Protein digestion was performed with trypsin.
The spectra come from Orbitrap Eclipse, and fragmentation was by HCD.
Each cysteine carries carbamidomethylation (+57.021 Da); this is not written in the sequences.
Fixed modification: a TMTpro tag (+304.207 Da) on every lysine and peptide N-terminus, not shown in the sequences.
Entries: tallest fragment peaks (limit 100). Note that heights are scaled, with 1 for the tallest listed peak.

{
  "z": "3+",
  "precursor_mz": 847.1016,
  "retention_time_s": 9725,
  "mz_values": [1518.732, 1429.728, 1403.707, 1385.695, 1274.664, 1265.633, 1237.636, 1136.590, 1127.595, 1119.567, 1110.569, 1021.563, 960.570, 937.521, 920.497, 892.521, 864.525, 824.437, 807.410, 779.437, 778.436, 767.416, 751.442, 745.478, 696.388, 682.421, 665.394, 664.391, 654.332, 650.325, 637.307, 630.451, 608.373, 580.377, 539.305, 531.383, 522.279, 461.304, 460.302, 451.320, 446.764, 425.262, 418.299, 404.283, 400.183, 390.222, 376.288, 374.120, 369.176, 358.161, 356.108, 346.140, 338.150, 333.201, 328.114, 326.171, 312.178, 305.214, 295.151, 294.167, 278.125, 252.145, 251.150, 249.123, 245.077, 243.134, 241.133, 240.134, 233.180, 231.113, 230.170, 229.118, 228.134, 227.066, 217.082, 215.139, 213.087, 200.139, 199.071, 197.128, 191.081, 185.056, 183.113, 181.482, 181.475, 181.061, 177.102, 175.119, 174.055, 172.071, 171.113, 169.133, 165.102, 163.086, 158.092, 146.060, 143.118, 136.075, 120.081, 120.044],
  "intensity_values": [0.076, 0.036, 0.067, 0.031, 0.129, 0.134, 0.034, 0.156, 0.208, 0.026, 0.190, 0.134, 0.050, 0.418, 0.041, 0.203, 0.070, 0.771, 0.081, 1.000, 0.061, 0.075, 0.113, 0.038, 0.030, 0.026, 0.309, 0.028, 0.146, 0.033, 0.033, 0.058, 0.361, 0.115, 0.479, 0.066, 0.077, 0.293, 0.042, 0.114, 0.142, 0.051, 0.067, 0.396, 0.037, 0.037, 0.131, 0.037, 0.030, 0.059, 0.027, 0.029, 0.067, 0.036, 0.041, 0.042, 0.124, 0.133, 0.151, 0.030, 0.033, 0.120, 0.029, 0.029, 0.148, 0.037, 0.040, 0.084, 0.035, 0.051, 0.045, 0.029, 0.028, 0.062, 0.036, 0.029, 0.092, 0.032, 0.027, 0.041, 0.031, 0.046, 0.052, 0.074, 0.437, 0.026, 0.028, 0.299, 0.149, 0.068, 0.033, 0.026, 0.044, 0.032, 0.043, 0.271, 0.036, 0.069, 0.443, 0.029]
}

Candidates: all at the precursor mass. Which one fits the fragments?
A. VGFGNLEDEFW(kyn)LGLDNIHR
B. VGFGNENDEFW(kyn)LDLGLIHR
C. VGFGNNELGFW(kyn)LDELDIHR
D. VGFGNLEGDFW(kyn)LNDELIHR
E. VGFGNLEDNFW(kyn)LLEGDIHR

Pick A, VGFGNLEDEFW(kyn)LGLDNIHR.

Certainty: 0.90
Ions assigned:
imm(F): 120.081
int LG-CO: 143.118
y1-NH3: 158.092
int LG: 171.113
int GN: 172.071
y1: 175.119
int NL-CO: 200.139
int LE-CO: 215.139
int ED-CO: 217.082
int ED-H2O: 227.066
int NL: 228.134
int LD: 229.118
int LE: 243.134
int ED: 245.077
int IH: 251.150
y2-H2O: 294.167
y2-NH3: 295.151
cleaved tag: 305.214
y2: 312.178
int FW(kyn): 338.150
int EDE-H2O: 356.108
int LED: 358.161
int EDE: 374.120
a1: 376.288
int GLDN: 400.183
b1: 404.283
y3: 425.262
b2: 461.304
y4-NH3: 522.279
y4: 539.305
a3: 580.377
b3: 608.373
y5-NH3: 637.307
y5: 654.332
b4: 665.394
a5: 751.442
y6: 767.416
b5: 779.437
y7-NH3: 807.410
y7: 824.437
a6: 864.525
b6: 892.521
y8-NH3: 920.497
y8: 937.521
b7: 1021.563
y9-NH3: 1110.569
b8-NH3: 1119.567
y9: 1127.595
b8: 1136.590
a9: 1237.636
b9: 1265.633
y10: 1274.664
y11-H2O: 1385.695
y11: 1403.707
y12: 1518.732